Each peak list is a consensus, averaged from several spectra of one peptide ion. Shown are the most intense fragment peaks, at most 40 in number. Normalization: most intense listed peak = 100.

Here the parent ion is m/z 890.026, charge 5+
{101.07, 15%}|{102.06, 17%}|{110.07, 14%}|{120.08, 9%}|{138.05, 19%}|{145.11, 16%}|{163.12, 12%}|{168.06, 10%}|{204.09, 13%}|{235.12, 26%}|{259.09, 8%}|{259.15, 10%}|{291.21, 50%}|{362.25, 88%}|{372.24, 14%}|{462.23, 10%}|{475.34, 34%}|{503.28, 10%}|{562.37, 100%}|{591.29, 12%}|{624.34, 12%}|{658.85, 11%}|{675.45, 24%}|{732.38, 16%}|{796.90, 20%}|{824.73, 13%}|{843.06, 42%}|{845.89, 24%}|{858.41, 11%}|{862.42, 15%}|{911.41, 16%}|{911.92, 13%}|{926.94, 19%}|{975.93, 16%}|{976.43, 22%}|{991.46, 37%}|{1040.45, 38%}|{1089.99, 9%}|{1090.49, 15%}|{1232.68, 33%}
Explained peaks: 291.21 [y(1) +K(+144.10)], 362.25 [y(2) +A], 475.34 [y(3) +L], 562.37 [y(4) +S], 675.45 [y(5) +L], 1232.68 [y(10)], 259.15 [b(1) +(+144.10)-N], 372.24 [b(2) +I], 503.28 [b(3) +M], 732.38 [b(5) +TQ], 624.34 [b(8)++ +QK(+144.10)D], 845.89 [b(11)++ +S(+79.97)FE], 911.41 [b(12)++ +M], 975.93 [b(13)++ +E], 1040.45 [b(14)++ +E], 1089.99 [b(15)++ +V], 658.85 [b(9)-H3PO4++], 796.90 [b(11)-H3PO4++], 862.42 [b(12)-H3PO4++], 926.94 [b(13)-H3PO4++], 991.46 [b(14)-H3PO4++], 235.12 [int. PH], 259.09 [int. EE], 101.07 [imm(Q)], 102.06 [imm(E)], 110.07 [imm(H)], 120.08 [imm(F)], 145.11 [tag ion], 911.92 [b(12)++ isotope], 976.43 [b(13)++ isotope], 1090.49 [b(15)++ isotope]
Candidates: {"(+144.10)-NIMTQQK(+144.10)DS(+79.97)FEMEEVQSTEGEAPHVPATC(+57.02)QLSLAK(+144.10)": 0.90, "(+144.10)-NIMT(+79.97)QQK(+144.10)DSFEMEEVQSTEGEAPHVPATC(+57.02)QLSLAK(+144.10)": 0.05}
These differ only in where the modification sits.
Formula: C177[13C]9H302N48[15N]3O66PS3
Monoisotopic mass: 4445.0956 Da
Bonds covered: 16 of 34
Protein match: Protein ITPRID2 (Itprid2, Q922B9)
Organism: Mus musculus
Residues the ladder does not order: T4-Q5, Q6-D8, S9-E11, Q16-V25, P26-Q30

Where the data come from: Sample source (organism): Mus musculus. Fragmentation | HCD.